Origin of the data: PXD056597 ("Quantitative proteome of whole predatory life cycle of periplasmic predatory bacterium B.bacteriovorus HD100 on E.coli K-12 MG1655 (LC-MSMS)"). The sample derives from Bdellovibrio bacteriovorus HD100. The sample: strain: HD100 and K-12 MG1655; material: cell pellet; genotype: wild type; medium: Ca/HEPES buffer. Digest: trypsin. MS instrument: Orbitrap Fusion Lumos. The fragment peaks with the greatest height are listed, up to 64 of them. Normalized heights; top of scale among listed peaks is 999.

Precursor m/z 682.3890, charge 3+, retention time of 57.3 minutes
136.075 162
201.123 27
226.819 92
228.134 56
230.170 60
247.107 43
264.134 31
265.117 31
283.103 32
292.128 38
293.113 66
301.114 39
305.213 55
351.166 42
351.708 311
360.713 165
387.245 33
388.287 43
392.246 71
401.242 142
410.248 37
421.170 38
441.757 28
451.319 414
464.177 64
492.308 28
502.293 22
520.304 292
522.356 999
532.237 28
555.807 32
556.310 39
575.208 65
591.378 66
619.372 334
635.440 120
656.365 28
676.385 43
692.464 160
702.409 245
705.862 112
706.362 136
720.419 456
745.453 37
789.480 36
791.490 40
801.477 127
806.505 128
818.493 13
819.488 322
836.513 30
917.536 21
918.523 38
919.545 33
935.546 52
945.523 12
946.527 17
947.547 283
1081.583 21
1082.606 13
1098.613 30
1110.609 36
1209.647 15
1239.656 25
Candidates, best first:
- [TMTpro]-SQVTVQYENGIAK[TMTpro], secure
Elemental formula: C78[13C]14H151N19[15N]4O28 | Theoretical neutral mass: 2044.1450 Da | Precursor error: +0.1 ppm | Cleavages seen: 12 of 12 | Protein: S-adenosylmethionine synthase (metK, Q6MPK2) | Location: 167-179 | Species: Bdellovibrio bacteriovorus | Neutral mass: 2044.145 Da | Order taken from the database: none
Ion assignments: y_2 (522.356), b_4 (720.419), y_1 (451.319), b_3 (619.372), b_5 (819.488), b_2 (520.304), b_6 (947.547), b_4-H2O (702.409), imm. Y (136.075), y_4 (692.464), y_5 (806.505), b_5-H2O (801.477), y_3 (635.440), b_1 (392.246), a_3 (591.378), internal YE (293.113), internal YENG (464.177), internal QV (228.134), cleaved tag (305.213), y_6 (935.546), precursor-H2O^3 (676.385), a_5 (791.490), internal ENG (301.114), internal QY (292.128), y_6-NH3 (918.523), internal QYE (421.170), b_7 (1110.609), y_5-NH3 (789.480), a_6 (919.545), internal ENG-H2O (283.103), internal QY-CO (264.134), internal YE-CO (265.117), y_7 (1098.613), a_2 (492.308), internal VT (201.123), b_8 (1239.656), b_2-H2O (502.293), y_6-H2O (917.536), y_7-NH3 (1081.583), y_8-NH3 (1209.647)